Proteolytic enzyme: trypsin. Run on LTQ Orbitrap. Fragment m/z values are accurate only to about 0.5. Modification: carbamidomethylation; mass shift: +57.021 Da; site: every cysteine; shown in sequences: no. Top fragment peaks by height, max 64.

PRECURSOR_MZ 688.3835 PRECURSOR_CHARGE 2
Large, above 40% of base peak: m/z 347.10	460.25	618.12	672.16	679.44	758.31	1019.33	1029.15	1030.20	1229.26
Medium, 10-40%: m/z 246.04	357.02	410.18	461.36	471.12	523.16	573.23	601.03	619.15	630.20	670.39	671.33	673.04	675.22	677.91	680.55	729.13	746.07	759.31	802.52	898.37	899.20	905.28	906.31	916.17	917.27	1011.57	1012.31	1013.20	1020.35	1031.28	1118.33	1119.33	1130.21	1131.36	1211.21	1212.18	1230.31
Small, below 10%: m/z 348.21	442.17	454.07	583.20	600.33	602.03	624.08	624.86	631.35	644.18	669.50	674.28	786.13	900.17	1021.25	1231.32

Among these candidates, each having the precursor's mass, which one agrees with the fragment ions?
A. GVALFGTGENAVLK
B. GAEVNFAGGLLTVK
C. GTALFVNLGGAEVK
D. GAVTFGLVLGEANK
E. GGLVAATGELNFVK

B fits best. b and y ions with a match: 2 for A, 18 for B, 4 for C, 5 for D and 5 for E.

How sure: 99%
Peak annotations:
- 246.04: y2
- 347.10: y3
- 460.25: y4
- 573.23: y5
- 630.20: y6
- 758.31: y8
- 905.28: y9
- 1019.33: y10
- 1118.33: y11
- 624.08: y12^2+
- 357.02: b4
- 471.12: b5
- 618.12: b6
- 746.07: b8
- 916.17: b10
- 1029.15: b11
- 1130.21: b12
- 1229.26: b13
- 442.17: y4-H2O
- 454.07: b5-NH3
- 601.03: b6-NH3
- 729.13: b8-NH3
- 786.13: b9-NH3
- 899.20: b10-NH3
- 1012.31: b11-NH3
- 679.44: prec-H2O^2+
- 461.36: y4 isotope
- 602.03: b6-NH3 isotope
- 619.15: b6 isotope
- 631.35: y6 isotope
- 759.31: y8 isotope
- 900.17: b10-NH3 isotope
- 906.31: y9 isotope
- 917.27: b10 isotope
- 1013.20: b11-NH3 isotope
- 1020.35: y10 isotope
- 1030.20: b11 isotope
- 1131.36: b12 isotope
- 1230.31: b13 isotope